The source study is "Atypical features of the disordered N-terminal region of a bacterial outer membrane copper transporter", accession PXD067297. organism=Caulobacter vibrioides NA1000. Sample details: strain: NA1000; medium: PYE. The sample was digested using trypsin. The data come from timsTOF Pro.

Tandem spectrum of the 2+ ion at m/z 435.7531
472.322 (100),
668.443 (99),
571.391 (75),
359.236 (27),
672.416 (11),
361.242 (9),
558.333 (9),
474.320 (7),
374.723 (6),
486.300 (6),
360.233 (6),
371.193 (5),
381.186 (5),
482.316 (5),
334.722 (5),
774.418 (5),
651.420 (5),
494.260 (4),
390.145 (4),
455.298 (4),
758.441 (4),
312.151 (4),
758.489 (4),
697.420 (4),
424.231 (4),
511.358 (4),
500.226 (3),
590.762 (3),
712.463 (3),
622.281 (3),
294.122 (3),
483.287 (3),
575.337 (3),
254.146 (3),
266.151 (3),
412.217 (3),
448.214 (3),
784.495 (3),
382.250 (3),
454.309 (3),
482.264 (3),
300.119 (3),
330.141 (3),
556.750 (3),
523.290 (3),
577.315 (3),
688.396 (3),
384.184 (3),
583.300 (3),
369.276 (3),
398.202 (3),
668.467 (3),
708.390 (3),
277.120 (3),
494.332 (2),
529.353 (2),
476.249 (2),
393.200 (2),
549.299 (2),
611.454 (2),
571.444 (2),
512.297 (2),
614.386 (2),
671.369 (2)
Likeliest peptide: SDPVLALR
Certainty: 0.99
Monoisotopic mass: 869.4971 Da
Intensity explained: 64%
Cleavages seen: 5 of 7
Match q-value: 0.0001
Organism: Caulobacter vibrioides
Neutral mass: 869.492 Da
Peak identities:
ion	m/z
y3	359.236
y4	472.322
y5	571.391
y6	668.443
y6(2+)	334.722
b3	300.119
b6	583.300
y4-H2O	454.309
y4-NH3	455.298
y6-NH3	651.420
b5-H2O	494.260
int DPV	312.151
int PVLAL	494.332